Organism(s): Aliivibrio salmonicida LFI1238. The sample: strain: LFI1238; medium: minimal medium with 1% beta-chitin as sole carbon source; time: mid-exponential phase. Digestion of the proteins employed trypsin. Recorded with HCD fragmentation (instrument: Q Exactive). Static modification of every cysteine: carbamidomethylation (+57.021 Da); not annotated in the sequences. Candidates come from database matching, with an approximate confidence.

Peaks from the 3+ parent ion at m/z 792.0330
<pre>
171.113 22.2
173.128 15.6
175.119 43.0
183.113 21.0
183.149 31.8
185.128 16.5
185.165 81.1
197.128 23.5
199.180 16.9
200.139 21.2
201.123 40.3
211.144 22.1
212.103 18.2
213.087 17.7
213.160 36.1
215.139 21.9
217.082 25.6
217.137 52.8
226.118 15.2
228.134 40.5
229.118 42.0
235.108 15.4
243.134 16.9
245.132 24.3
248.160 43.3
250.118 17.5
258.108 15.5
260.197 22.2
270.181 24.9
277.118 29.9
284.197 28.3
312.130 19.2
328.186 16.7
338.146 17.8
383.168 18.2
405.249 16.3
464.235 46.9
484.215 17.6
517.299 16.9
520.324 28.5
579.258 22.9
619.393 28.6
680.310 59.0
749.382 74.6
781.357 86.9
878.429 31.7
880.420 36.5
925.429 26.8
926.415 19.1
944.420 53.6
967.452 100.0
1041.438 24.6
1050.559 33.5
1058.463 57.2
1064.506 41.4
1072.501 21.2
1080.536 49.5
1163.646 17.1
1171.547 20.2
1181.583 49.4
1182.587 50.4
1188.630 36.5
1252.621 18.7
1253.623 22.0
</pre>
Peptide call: IVGYFETDFMLNYTTDSETK - 99%
Modifications: none
Precursor error: +2.1 ppm
Bond coverage: 12 of 19
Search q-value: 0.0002
Taxon: Aliivibrio salmonicida
Precursor neutral mass: 2373.077 Da
Identified fragments: 185.165 a2, 213.160 b2, 248.160 y2, 270.181 b3, 464.235 y4, 579.258 y5, 680.310 y6, 781.357 y7, 925.429 b8, 926.415 y8-H2O, 944.420 y8, 1041.438 y9-NH3, 1058.463 y9, 1072.501 b9, 1171.547 y10